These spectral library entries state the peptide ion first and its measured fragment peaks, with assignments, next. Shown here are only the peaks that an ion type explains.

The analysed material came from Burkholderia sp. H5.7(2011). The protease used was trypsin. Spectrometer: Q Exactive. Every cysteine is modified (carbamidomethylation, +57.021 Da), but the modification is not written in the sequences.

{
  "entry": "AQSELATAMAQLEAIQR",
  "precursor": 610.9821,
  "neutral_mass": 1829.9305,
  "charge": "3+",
  "peaks": [[157.1324,5,"int LA-28"],[175.0896,5,"int AM-28"],[175.1183,27,"y1"],[183.0756,23,"b2-17"],[185.1281,4,"int LA"],[200.1020,50,"b2"],[203.0838,12,"int AM"],[215.1385,12,"int EL-28"],[217.0813,13,"int SE"],[243.1327,5,"int EL"],[286.1494,5,"y2-17"],[303.1756,19,"y2"],[304.1307,3,"int TAM"],[330.1653,11,"int SEL"],[331.1402,4,"int MAQ"],[375.1678,4,"int ATAM"],[401.2007,4,"int SELA"],[416.2621,19,"y3"],[420.2379,10,"y7-18^2"],[487.2953,59,"y4"],[511.2474,4,"b5-18"],[529.2612,5,"b5"],[598.3292,5,"y5-18"],[600.2982,4,"b6"],[616.3386,100,"y5"],[683.3292,15,"b7-18"],[701.3469,5,"b7"],[729.4235,85,"y6"],[754.3674,18,"b8-18"],[772.3828,21,"b8"],[840.4547,27,"y7-17"],[857.4791,49,"y7"],[885.4103,10,"b9-18"],[903.4204,8,"b9"],[911.4963,4,"y8-17"],[928.5159,39,"y8"],[1059.5562,18,"y9"],[1130.5928,9,"y10"],[1231.6375,4,"y11"]]
}
Conf.: 99%

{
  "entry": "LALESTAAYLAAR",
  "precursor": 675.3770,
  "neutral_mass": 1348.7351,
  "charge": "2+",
  "peaks": [[136.0764,14,"imm(Y)"],[157.1339,54,"a2"],[175.1194,24,"y1"],[185.1288,100,"b2"],[298.2127,22,"b3"],[314.1716,13,"int ALE"],[317.1924,12,"y3"],[430.2793,14,"y4"],[593.3404,24,"y5"],[664.3788,36,"y6"],[735.4175,35,"y7"],[836.4643,30,"y8"],[923.4966,59,"y9"],[1052.5422,29,"y10"]]
}
Conf.: 99%